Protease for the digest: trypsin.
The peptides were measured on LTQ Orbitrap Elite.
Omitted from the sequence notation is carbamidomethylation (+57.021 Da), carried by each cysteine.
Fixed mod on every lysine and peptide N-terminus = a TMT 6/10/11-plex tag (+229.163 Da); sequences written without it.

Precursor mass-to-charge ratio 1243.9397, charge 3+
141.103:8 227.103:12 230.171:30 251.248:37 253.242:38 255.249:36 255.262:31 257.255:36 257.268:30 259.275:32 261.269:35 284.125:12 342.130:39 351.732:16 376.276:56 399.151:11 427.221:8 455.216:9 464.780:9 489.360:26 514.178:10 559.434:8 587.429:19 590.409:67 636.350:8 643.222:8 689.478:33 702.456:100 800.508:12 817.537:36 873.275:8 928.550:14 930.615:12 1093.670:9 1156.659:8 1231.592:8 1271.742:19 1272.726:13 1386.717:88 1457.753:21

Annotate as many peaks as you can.
376.28: y1, 489.36: y2, 590.41: y3, 689.48: y4, 817.54: y5, 930.62: y6, 1271.74: y9, 587.43: b1, 702.46: b2, 351.73: b2^2, 928.55: b4, 464.78: b4^2, 1156.66: b6, 636.35: b7^2, 1386.72: b8, 1457.75: b9, 800.51: y5-17, 559.43: a1, 227.10: int(PE), 284.13: int(DAP), 342.13: int(DPE), 399.15: int(DDAP), 455.22: int(PEVE), 514.18: int(PADDD), 643.22: int(PADDDE), 230.17: cleaved tag

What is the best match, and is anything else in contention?
1. KDPEVEDDAPADDDEDDEPEDIQVTIK (prob. 99%)

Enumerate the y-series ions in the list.
y1, y2, y3, y4, y5, y6 and y9.

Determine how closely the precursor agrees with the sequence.
Theoretical m/z = 1243.9368, thus error = +2.4 ppm.

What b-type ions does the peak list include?
b1, b2, b4, b6, b7, b8 and b9.

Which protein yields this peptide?
Cytochrome b-c1 complex subunit 6 (MGAL_10B044473, A0A8B6F031), residues 11 to 37.